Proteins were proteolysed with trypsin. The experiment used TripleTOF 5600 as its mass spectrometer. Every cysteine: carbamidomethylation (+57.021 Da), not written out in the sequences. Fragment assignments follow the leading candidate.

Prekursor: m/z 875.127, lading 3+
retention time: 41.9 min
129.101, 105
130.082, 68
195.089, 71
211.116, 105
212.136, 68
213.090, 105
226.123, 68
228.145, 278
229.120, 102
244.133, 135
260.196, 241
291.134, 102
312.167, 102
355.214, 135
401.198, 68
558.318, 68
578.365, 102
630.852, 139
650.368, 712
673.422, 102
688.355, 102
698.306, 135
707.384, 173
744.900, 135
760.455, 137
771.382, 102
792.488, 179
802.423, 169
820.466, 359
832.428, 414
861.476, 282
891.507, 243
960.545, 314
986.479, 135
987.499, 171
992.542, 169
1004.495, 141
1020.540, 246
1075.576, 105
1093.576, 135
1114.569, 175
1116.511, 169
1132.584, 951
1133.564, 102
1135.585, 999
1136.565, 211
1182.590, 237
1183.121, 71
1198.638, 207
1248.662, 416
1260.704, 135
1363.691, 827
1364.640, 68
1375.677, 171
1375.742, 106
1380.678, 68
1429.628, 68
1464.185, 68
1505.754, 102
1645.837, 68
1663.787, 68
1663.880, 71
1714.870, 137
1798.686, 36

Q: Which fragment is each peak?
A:
260.196 → y2+
861.476 → y7+
960.545 → y8+
1075.576 → y9+
1132.584 → y10+
1260.704 → y11+
630.852 → y11++
1375.742 → y12+
688.355 → y12++
744.900 → y13++
802.423 → y14++
987.499 → y18++
1198.638 → y22++
228.145 → b2+
650.368 → b6+
707.384 → b7+
820.466 → b8+
891.507 → b9+
1020.540 → b10+
1135.585 → b11+
1248.662 → b12+
1363.691 → b13+
832.428 → b16++
1182.590 → b22++
129.101 → y1-H2O+
1114.569 → y10-H2O+
1714.870 → y15-H2O+
211.116 → b2-NH3+
1645.837 → b16-H2O+
229.120 → internal-DI

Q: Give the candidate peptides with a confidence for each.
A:
1. ARPLPDGLAEDIDKGDVTSRQELK (prob. 0.99)

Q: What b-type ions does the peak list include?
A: b2, b6, b7, b8, b9, b10, b11, b12, b13, b16 and b22.